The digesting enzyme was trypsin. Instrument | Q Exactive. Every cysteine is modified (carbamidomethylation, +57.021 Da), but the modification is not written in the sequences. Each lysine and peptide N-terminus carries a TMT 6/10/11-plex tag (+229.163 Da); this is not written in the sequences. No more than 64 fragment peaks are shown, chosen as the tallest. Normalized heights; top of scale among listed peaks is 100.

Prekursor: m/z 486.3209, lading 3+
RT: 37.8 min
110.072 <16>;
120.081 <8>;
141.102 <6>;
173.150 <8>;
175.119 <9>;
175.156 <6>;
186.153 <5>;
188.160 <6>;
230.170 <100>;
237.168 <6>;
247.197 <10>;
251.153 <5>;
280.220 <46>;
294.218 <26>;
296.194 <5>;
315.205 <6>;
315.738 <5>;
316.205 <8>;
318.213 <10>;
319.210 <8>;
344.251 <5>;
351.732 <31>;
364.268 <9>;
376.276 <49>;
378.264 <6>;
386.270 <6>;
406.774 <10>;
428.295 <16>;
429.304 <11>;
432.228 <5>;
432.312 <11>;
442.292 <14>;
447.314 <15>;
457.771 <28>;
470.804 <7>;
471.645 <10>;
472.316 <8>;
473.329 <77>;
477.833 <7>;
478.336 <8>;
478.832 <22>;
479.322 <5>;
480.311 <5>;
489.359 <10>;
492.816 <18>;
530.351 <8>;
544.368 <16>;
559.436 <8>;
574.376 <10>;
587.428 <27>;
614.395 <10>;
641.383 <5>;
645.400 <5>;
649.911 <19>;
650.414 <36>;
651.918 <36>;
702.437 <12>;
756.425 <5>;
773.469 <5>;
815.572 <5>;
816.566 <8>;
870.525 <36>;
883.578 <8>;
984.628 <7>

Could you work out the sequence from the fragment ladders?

The precursor at m/z 486.3209, charge 3+, has a neutral mass of 1455.941 Da.

y-ion ladder, read starting at the C-terminus, from H2O plus a proton (19.018):
y1 376.276: +357.258 = K(+229.16)
y2 473.329: +97.053 = P
y3 574.376: +101.047 = T
y ion 702.437: +128.061 = a gap that may be Q, or A + G (this step gives no order)
y ion 773.469: +71.032 = A
y ion 870.525: +97.056 = P
MH+ minus the last y ion: 586.42 = K(+229.16) with the terminal +229.16

Reading the b ions from the N-terminus, with a proton (1.007) as the start:
b1 587.428: +586.421 = K(+229.16) with the terminal +229.16
b ion 883.578: +296.150 = a gap, not read here
b ion 984.628: +101.050 = T
The last b ion falls 454.31 short of MH+ minus water, which corresponds to a gap that may be K(+229.16) + P (this step gives no order)

Sequence with mass gaps: KPA[128.061 Da]TPK.

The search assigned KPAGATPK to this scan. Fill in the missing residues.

128.061: GA, 128.059 by calculation
Calculated mass 1455.938 Da; observed 1455.941 Da.

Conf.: high
Explained peaks: 376.28 -> y1, 473.33 -> y2, 237.17 -> y2++, 574.38 -> y3, 702.44 -> y5, 773.47 -> y6, 870.53 -> y7, 587.43 -> b1, 294.22 -> b1++, 378.26 -> b3++, 406.77 -> b4++, 883.58 -> b5, 442.29 -> b5++, 984.63 -> b6, 492.82 -> b6++, 559.44 -> a1, 230.17 -> cleaved tag